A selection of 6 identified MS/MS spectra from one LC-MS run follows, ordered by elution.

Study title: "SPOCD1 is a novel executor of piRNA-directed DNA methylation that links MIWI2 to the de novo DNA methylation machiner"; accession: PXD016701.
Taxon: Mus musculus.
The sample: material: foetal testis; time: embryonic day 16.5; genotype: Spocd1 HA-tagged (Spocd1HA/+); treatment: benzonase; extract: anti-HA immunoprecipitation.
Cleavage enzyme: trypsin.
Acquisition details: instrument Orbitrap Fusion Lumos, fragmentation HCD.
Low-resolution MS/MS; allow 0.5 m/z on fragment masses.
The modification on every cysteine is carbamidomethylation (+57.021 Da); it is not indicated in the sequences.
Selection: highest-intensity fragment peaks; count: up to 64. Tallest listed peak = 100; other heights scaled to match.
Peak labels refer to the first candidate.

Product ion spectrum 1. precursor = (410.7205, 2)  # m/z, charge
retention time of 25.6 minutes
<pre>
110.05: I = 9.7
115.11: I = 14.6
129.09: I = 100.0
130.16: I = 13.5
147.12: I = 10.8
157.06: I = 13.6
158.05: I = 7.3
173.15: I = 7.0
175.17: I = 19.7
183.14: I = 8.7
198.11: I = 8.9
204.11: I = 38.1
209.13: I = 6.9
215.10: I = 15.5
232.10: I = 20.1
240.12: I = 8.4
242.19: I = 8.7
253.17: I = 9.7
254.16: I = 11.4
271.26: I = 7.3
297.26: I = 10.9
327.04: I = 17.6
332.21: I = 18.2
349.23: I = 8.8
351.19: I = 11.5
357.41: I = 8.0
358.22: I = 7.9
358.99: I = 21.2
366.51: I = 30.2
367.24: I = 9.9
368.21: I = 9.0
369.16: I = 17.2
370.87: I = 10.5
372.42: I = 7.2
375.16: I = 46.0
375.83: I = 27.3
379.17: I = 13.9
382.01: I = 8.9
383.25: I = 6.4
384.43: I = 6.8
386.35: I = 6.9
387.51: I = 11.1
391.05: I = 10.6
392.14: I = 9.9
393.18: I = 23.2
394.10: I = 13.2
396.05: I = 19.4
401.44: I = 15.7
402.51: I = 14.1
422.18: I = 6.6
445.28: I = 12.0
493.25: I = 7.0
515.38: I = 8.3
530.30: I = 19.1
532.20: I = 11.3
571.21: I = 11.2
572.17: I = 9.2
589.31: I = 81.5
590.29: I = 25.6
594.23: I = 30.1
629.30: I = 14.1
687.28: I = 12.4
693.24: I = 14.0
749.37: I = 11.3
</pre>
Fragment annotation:
147.12 y1 +K
204.11 y2 +G
332.21 y3 +K
445.28 y4 +L
532.20 y5 +S
589.31 y6 +G
749.37 y7 +C
375.16 y7(2+)
232.10 b2 +AC
129.09 y1-18
271.26 b3-18
590.29 y6 M+1
Interpretation: ACGSLKGK, 0.99

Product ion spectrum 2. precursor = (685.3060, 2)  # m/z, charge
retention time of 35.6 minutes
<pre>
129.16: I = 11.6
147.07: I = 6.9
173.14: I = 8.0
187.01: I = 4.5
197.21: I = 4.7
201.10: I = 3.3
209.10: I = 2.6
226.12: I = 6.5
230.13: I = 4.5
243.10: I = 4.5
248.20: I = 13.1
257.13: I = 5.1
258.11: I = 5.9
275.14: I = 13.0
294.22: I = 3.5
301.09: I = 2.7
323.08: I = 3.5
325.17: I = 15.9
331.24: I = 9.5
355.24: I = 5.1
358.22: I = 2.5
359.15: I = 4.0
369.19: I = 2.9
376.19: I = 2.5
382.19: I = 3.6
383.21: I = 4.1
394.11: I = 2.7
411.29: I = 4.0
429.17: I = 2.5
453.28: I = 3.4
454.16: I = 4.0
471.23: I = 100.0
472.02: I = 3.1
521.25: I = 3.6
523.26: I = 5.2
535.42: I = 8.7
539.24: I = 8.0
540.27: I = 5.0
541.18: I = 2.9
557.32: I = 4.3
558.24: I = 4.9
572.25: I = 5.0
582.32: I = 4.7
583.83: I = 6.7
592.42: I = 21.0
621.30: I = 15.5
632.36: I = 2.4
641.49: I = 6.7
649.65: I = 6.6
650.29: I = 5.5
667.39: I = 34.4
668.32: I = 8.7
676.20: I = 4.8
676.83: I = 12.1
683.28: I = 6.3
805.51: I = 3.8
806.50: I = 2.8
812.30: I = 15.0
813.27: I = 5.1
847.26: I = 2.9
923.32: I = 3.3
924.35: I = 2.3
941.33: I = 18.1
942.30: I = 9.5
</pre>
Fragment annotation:
147.07 y1 +K
248.20 y2 +T
376.19 y3 +Q
523.26 y4 +F
683.28 y5 +C
812.30 y6 +E
941.33 y7 +E
471.23 y7(2+)
535.42 y8(2+) +K
592.42 y9(2+) +N
187.01 b2 +AD
301.09 b3 +N
429.17 b4 +K
558.24 b5 +E
847.26 b7 +EC
129.16 y1-18
230.13 y2-18
358.22 y3-18
359.15 y3-17
923.32 y7-18
813.27 y6 M+1
942.30 y7 M+1
Interpretation: ADNKEECFQTK, 0.99

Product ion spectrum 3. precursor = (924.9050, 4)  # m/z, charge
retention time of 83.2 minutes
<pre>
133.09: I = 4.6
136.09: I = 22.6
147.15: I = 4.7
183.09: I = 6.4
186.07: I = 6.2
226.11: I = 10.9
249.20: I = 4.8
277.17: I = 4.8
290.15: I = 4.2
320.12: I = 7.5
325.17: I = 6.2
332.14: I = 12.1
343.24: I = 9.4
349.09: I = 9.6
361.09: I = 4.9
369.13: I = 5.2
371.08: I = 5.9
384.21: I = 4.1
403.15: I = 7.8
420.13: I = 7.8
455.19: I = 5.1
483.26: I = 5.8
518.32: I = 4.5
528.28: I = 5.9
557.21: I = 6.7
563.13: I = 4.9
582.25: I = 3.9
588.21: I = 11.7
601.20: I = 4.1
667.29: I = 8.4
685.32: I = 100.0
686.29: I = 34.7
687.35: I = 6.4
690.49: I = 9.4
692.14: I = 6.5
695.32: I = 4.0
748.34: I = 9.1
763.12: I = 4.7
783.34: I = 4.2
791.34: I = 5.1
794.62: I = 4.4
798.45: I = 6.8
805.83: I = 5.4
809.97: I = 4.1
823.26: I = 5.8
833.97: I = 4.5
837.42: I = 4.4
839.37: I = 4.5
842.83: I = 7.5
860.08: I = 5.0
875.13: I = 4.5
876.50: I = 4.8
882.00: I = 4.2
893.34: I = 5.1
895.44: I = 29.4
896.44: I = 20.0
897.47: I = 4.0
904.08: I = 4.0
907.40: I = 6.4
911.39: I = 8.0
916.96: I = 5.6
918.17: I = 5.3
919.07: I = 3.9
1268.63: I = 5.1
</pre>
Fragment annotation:
147.15 y1 +K
588.21 y5
685.32 y6 +P
343.24 y6(2+)
798.45 y7 +I
895.44 y8 +P
528.28 y9(2+) +C
690.49 y12(2+) +PQV
186.07 b2 +QG
349.09 b3 +Y
420.13 b4 +A
667.29 y6-18
332.14 b3-17
403.15 b4-17
563.13 b5-17
791.34 b7-17
136.09 immonium Y
686.29 y6 M+1
896.44 y8 M+1
Interpretation: QGYACEVCAFSCHVSCKDSAPQVCPIPPEQSK, 0.90

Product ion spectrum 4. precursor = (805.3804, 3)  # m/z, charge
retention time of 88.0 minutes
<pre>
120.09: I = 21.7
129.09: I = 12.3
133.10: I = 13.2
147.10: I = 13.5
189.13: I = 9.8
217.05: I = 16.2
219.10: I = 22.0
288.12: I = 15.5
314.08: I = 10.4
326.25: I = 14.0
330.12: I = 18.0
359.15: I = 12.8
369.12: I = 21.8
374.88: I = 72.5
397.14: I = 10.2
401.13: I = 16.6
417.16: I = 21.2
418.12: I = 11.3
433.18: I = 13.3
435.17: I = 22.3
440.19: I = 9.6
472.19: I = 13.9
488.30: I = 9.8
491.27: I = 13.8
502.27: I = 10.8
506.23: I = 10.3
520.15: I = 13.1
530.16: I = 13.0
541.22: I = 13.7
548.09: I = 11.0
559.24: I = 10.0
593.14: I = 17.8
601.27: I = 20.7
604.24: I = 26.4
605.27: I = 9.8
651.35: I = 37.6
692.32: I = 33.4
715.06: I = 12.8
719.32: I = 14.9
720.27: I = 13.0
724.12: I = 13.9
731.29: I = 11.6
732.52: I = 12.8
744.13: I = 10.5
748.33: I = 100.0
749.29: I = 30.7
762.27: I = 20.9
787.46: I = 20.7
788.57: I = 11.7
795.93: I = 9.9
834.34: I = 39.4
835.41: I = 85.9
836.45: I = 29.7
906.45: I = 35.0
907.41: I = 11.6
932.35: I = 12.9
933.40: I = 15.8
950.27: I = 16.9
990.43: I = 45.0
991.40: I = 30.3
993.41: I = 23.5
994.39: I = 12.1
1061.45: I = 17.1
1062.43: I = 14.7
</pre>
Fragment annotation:
369.12 y3 +PPR
440.19 y4 +A
651.35 y6 +PN
326.25 y6(2+)
748.33 y7 +P
374.88 y7(2+)
835.41 y8 +S
906.45 y9 +A
993.41 y10 +S
189.13 b2 +TS
401.13 b4 +PD
502.27 b5 +T
950.27 b9
834.34 b16(2+)
731.29 y7-17
932.35 b9-18
120.09 immonium F
749.29 y7 M+1
836.45 y8 M+1
907.41 y9 M+1
994.39 y10 M+1
Interpretation: TSPDTTFAEPTCLSASPPNAPPR, 0.99

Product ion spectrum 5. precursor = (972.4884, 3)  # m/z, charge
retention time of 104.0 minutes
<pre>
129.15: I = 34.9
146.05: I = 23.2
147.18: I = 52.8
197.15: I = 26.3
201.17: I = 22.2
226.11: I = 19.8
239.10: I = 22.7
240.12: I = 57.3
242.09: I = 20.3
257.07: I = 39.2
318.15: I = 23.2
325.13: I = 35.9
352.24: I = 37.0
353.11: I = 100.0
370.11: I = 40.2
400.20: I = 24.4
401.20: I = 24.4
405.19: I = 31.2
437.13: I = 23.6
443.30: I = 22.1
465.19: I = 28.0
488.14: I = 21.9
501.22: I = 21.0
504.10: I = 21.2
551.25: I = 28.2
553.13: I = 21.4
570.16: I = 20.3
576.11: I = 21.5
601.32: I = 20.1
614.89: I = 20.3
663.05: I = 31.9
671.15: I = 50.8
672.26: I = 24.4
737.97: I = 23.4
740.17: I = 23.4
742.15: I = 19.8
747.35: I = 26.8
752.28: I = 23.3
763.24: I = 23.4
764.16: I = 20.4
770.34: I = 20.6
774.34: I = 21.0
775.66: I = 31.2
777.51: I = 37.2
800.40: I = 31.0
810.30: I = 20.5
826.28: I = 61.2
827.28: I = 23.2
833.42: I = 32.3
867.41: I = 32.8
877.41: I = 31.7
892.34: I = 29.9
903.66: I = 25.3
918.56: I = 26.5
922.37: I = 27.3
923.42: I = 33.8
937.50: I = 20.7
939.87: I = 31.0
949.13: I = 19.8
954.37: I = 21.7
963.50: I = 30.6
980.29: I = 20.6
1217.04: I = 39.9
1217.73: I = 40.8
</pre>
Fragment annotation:
147.18 y1 +K
551.25 y5
1217.04 y21(2+)
257.07 b2 +QQ
370.11 b3 +L
239.10 b2-18
352.24 b3-18
465.19 b4-18
129.15 y1-18 or b2(2+)
Interpretation: QQLLPTFPALHQSLPQNQCYMATTK, 0.90

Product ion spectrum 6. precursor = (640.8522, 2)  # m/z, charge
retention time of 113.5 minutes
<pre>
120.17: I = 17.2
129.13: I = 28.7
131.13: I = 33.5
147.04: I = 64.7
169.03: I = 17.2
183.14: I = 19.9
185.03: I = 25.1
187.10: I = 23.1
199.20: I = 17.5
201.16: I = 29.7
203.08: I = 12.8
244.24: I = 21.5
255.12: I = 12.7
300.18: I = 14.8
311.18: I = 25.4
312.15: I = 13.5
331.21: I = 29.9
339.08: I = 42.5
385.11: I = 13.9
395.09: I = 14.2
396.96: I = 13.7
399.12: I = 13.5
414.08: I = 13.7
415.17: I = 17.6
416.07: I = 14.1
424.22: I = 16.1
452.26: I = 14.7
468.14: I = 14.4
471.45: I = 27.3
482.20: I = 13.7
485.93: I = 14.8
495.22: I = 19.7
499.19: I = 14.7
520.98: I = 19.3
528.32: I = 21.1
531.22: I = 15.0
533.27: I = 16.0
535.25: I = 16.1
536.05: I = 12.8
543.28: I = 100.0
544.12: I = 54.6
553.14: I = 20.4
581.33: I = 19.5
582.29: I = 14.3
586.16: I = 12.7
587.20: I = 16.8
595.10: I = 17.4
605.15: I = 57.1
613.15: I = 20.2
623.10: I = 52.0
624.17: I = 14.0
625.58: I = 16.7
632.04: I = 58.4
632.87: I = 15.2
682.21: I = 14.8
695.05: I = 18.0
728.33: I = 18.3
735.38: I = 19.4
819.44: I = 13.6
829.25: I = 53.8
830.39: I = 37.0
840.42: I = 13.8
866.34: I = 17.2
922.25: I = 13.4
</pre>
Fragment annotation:
147.04 y1 +K
244.24 y2 +P
331.21 y3 +S
468.14 y4 +H
581.33 y5 +L
728.33 y6 +F
829.25 y7 +T
415.17 y7(2+)
528.32 y9(2+) +LL
339.08 b3 +[Gln->pyro-Glu]-QNL
452.26 b4 +L
553.14 b5 +T
129.13 y1-18
535.25 b5-18
682.21 b6-18
311.18 a3
424.22 a4
632.04 prec-18(2+)
120.17 immonium F
830.39 y7 M+1
Interpretation: [Gln->pyro-Glu]-QNLLTFLHSPK, 0.99